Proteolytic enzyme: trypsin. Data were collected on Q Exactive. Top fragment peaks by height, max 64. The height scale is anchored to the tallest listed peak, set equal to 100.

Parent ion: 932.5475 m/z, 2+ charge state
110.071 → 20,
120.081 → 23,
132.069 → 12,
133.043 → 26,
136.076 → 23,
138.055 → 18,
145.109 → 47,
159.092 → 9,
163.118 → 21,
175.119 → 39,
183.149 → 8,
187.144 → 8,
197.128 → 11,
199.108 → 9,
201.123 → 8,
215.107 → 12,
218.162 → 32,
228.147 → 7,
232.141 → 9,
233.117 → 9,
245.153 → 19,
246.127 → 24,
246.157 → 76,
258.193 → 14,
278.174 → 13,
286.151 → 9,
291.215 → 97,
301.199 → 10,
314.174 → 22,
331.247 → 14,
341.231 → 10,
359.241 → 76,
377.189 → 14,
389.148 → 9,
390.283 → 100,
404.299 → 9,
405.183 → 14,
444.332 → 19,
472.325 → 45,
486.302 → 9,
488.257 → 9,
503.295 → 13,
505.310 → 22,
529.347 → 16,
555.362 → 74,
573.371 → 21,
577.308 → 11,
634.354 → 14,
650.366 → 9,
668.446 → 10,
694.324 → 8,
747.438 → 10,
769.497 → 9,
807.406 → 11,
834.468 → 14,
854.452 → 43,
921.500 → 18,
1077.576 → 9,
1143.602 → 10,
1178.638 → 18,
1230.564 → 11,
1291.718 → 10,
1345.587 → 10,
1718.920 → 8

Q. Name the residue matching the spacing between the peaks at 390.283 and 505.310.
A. A residue mass of 115.027, that of aspartate (D), matches the observed gap of 115.027.

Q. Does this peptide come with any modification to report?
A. Yes, the peptide is modified: an iTRAQ 4-plex tag on the N-terminus and an iTRAQ 4-plex tag on K15.

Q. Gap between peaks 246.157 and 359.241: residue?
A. Peak-to-peak difference 113.084; matches leucine or isoleucine (L/I), residue mass 113.084.

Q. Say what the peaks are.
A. [(390.283, "y2"), (291.215, "y1"), (359.241, "b2"), (246.157, "b1"), (555.362, "b4-H2O"), (145.109, "cleaved tag"), (472.325, "b3"), (218.162, "a1"), (505.310, "y3"), (573.371, "b4"), (444.332, "a3"), (1178.638, "y10"), (921.500, "y7"), (634.354, "y4"), (331.247, "a2"), (834.468, "y6"), (341.231, "b2-H2O"), (747.438, "y5"), (668.446, "b5-H2O"), (1291.718, "y11"), (769.497, "b6-H2O"), (201.123, "SL internal")]

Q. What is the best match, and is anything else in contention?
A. [iTRAQ4plex]-TILTLTGVSSLEDVK[iTRAQ4plex], probability 99%

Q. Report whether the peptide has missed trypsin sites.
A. None.

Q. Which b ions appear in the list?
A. b1, b2, b3 and b4.

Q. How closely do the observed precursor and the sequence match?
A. Calculation gives m/z 932.5477, hence an error of -0.2 ppm.

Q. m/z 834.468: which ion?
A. The ion observed at m/z 834.468 is y6. It represents the last 6 residues (SLEDVK), charge 1+.